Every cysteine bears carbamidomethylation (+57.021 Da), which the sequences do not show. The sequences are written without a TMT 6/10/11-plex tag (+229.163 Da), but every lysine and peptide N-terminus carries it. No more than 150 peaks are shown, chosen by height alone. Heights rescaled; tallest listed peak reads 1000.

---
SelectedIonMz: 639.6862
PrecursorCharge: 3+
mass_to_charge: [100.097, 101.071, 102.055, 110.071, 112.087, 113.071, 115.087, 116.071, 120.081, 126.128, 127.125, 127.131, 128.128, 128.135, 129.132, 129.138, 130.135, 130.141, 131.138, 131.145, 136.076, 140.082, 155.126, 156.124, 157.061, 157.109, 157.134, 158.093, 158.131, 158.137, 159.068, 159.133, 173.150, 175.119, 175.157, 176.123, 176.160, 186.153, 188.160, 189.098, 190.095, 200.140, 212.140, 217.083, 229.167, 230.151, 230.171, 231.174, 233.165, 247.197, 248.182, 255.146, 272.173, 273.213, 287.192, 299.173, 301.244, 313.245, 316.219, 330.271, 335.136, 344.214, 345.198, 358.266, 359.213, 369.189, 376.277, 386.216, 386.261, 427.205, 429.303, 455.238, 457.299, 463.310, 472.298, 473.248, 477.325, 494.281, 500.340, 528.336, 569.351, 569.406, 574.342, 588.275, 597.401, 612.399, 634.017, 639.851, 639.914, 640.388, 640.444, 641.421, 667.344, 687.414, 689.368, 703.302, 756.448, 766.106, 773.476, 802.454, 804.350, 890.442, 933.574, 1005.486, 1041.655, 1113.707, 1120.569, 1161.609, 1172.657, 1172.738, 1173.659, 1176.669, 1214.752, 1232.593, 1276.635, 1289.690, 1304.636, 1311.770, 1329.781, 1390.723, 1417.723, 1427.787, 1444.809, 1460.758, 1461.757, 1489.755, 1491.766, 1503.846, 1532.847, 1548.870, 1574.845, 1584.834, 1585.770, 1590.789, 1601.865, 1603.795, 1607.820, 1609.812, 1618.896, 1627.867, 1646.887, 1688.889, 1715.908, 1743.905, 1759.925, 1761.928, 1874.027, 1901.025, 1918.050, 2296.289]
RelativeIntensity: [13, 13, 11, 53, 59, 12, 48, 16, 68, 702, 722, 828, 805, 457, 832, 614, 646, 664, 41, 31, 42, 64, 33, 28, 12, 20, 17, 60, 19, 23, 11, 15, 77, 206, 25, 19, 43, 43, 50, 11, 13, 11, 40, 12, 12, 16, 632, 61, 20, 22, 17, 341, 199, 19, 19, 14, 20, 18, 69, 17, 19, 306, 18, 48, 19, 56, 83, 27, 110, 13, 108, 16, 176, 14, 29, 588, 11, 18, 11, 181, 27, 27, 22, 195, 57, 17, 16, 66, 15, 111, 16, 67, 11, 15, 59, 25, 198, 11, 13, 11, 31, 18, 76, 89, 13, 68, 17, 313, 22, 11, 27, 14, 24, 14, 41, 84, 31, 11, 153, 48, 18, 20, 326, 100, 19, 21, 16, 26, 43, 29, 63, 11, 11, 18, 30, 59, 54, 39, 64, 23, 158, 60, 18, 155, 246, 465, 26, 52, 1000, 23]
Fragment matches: 175.119 -> y1; 272.173 -> y2; 386.216 -> y3; 473.248 -> y4; 588.275 -> y5; 703.302 -> y6; 804.350 -> y7; 1161.609 -> y8; 1276.635 -> y9; 1460.758 -> y11; 344.214 -> b1; 457.299 -> b2; 528.336 -> b3; 641.421 -> b4; 756.448 -> b5; 1113.707 -> b6; 1214.752 -> b7; 1329.781 -> b8; 1444.809 -> b9; 157.109 -> y1-H2O; 158.093 -> y1-NH3; 255.146 -> y2-NH3; 369.189 -> y3-NH3; 455.238 -> y4-H2O; 1311.770 -> b8-H2O; 1427.787 -> b9-NH3; 1627.867 -> b11-H2O; 316.219 -> a1; 429.303 -> a2; 500.340 -> a3; 634.017 -> precursor-NH3+++; 217.083 -> int(TD); 574.342 -> int(DKT); 689.368 -> int(DKTD); 112.087 -> imm(R-NH3); 230.171 -> cleaved tag; 126.128 -> reporter ion; 127.125 -> reporter ion; 127.131 -> reporter ion; 128.128 -> reporter ion; 128.135 -> reporter ion; 129.132 -> reporter ion; 129.138 -> reporter ion; 130.135 -> reporter ion; 130.141 -> reporter ion; 131.138 -> reporter ion; 131.145 -> reporter ion; 176.123 -> y1 iso1; 231.174 -> cleaved tag iso1; 1461.757 -> y11 iso1
Sequences that fit: {"NIALDKTDDSNPR": "99%"}
Elemental formula: C75[13C]8H139N21[15N]2O28; Bond coverage: 12 of 12; Measured neutral mass: 1916.037 Da; Order taken from the database: none

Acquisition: The sample analysed here came from Homo sapiens. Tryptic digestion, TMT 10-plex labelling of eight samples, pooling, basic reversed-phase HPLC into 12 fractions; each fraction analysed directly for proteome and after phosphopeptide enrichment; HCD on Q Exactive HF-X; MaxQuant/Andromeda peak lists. Proteins were cut into peptides with trypsin. The instrument in this experiment was Q Exactive HF-X. The peak lists were processed by MaxQuant, which moves fragments of known charge to their 1+ m/z.